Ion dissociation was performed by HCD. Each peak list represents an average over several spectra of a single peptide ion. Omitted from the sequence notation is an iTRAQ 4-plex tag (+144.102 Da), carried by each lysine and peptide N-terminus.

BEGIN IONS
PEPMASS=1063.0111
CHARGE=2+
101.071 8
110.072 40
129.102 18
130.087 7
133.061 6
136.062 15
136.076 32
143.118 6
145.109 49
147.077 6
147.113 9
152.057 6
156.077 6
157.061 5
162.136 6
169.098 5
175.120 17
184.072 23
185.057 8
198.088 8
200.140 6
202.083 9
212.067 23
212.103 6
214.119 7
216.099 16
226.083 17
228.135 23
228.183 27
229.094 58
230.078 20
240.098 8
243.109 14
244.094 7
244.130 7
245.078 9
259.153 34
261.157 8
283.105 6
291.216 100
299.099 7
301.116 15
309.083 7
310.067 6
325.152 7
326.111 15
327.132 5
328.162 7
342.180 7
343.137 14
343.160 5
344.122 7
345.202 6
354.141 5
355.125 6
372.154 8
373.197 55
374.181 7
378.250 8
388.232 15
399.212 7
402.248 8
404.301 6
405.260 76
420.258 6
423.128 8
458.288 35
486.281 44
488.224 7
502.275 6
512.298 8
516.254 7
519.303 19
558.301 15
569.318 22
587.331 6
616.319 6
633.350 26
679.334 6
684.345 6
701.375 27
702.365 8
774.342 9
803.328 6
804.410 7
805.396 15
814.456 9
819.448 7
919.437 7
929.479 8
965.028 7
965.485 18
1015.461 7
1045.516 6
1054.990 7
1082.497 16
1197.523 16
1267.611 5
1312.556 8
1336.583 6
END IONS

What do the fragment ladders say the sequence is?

Precursor neutral mass is 2124.008 Da (m/z 1063.0111, charge state 2+).

Series: y; read from: C-terminus; start: water plus a proton (19.018):
y1 291.216: +272.198 = K(+144.10)
y2 405.260: +114.044 = N
y3 519.303: +114.043 = N
y4 633.350: +114.047 = N
y6 804.410: +171.060 = tentatively G + N, order unknown
Mass difference, last y ion to MH+: 1320.60 = a gap of unknown composition

The b series goes from the N-terminus, and its starting value is a proton (1.007):
b1 259.153: +258.146 = N with the terminal +144.10
b2 373.197: +114.044 = N
b3 486.281: +113.084 = L/I
b4 587.331: +101.050 = T
b5 701.375: +114.044 = N
b6 814.456: +113.081 = L/I
b7 929.479: +115.023 = D

b 929.479 plus y 804.410 differs from the neutral mass plus two protons by 392.13 = a gap of unknown composition

These steps get as far as NNLTNLD{392.13}{171.060}NNNK, leaving the gaps open. L is written for L/I.

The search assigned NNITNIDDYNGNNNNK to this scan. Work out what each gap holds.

Gap 392.13 -> DYN (392.133)
Gap 171.060 -> GN (171.064)
Total: 2124.008 Da calculated, 2124.008 Da from the precursor.

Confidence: secure
Explained peaks:
imm(Y)	136.076
cleaved tag	145.109
b_1+	259.153
y_1+	291.216
internal NNN	343.137
internal NID	343.160
a_2+	345.202
b_2+	373.197
y_2-NH3+	388.232
y_2+	405.260
a_3+	458.288
b_3+	486.281
y_3-NH3+	502.275
y_3+	519.303
b_4-H2O+	569.318
b_4+	587.331
y_4-NH3+	616.319
y_4+	633.350
b_5-NH3+	684.345
b_5+	701.375
y_6+	804.410
b_6+	814.456
b_7+	929.479